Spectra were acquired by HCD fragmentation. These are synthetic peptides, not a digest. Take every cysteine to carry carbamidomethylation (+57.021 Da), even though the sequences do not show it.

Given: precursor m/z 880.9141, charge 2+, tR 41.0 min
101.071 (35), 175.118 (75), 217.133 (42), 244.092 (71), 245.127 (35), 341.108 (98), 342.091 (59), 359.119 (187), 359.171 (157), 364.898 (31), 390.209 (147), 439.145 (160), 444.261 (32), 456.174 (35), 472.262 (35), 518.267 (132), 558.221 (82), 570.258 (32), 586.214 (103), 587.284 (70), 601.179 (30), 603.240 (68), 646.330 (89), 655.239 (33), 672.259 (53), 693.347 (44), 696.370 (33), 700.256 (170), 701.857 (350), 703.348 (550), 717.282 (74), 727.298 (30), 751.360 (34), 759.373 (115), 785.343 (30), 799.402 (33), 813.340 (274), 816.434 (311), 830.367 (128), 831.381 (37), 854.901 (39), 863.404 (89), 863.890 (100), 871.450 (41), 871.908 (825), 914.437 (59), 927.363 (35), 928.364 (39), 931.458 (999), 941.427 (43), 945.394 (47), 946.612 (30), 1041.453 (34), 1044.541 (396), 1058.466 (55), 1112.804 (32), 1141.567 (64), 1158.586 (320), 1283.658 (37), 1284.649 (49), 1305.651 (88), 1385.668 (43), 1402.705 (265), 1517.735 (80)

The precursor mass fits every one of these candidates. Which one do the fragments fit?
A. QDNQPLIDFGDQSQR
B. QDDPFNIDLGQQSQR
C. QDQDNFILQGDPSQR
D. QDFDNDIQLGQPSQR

Choice B (QDDPFNIDLGQQSQR). Matched fragment ions of the b and y series: 6 for A, 21 for B, 5 for C and 5 for D.

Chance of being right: 0.99
Peak annotations: 101.071 a1, 175.118 y1, 217.133 internal-PF-CO, 244.092 b2, 245.127 internal-PF, 341.108 b3-H2O, 342.091 b3-NH3, 359.119 b3, 359.171 internal-PFN, 390.209 y3, 439.145 b4-NH3, 456.174 b4, 518.267 y4, 586.214 b5-NH3, 587.284 internal-PFNID, 603.240 b5, 646.330 y5, 693.347 y12-NH3^2, 700.256 b6-NH3, 701.857 y12^2, 703.348 y6, 717.282 b6, 759.373 y13^2, 799.402 y7-NH3, 813.340 b7-NH3, 816.434 y7, 830.367 b7, 871.908 parent-H2O^2, 914.437 y8-NH3, 928.364 b8-NH3, 931.458 y8, 945.394 b8, 1041.453 b9-NH3, 1044.541 y9, 1141.567 y10-NH3, 1158.586 y10, 1305.651 y11, 1385.668 y12-NH3, 1402.705 y12, 1517.735 y13